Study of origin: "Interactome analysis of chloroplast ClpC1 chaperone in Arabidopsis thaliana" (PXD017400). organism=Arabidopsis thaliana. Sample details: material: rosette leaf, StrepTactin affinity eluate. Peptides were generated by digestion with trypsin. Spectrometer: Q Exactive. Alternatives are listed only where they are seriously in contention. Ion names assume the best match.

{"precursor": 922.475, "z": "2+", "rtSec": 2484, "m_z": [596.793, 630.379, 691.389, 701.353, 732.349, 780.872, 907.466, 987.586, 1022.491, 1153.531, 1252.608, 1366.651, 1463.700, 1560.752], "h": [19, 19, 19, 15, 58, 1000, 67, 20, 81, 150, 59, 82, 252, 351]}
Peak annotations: 691.389: y(5), 907.466: y(7), 1022.491: y(8), 1153.531: y(9), 1252.608: y(10), 1366.651: y(11), 1463.700: y(12), 732.349: y(12)^2+, 1560.752: y(13), 780.872: y(13)^2+
Putative peptide: GLLPPNVMDSEQQIFR
How sure: 0.99
Modifications: none | Formula: C81H130N22O25S | Matched intensity: 97% | Source protein: NAD-dependent malic enzyme 1, mitochondrial (NAD-ME1, Q9SIU0) | Position in protein: 73-88 | Taxon: Arabidopsis thaliana | Observed mass: 1842.935 Da | Order taken from the database: G1-L3, S10-E11, Q12-R16